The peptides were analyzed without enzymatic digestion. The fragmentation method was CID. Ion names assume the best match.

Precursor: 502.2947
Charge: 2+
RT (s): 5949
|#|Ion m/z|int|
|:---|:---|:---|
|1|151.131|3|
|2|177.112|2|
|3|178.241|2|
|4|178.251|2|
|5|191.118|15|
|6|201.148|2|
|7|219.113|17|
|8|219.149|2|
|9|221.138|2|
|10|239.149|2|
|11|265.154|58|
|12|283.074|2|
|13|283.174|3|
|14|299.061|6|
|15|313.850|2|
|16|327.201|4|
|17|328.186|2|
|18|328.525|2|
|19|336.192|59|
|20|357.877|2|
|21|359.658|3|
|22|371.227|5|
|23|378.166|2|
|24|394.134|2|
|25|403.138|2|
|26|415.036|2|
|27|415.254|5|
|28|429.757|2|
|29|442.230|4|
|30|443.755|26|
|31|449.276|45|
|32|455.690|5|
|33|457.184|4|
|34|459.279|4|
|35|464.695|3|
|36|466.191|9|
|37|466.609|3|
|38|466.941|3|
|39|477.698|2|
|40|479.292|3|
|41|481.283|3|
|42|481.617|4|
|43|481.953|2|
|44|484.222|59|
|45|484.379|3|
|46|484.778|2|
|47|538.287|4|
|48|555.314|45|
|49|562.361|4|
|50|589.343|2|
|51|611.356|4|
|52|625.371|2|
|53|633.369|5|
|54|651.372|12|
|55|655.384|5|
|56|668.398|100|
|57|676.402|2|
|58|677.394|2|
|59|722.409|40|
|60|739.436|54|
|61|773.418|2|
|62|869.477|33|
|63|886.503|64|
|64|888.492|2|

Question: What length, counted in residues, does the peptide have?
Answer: The peptide has 9 residues.

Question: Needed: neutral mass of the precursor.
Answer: 1002.575 Da, which is the difference m/z − 1.00728 multiplied by 2.

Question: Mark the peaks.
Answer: y(2) at 265.15; y(3) at 336.19; y(4) at 449.28; y(5) at 562.36; y(6) at 676.40; b(3) at 328.19; b(4) at 442.23; b(5) at 555.31; b(6) at 668.40; b(7) at 739.44; b(8) at 886.50; y(7)-H2O at 773.42; b(5)-NH3 at 538.29; b(6)-NH3 at 651.37; b(7)-NH3 at 722.41; b(8)-NH3 at 869.48; int(AF-CO) at 191.12; int(AF) at 219.11

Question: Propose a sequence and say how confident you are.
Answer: VLDNLLAFV (99%)

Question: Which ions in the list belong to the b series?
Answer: b3, b4, b5, b6, b7 and b8.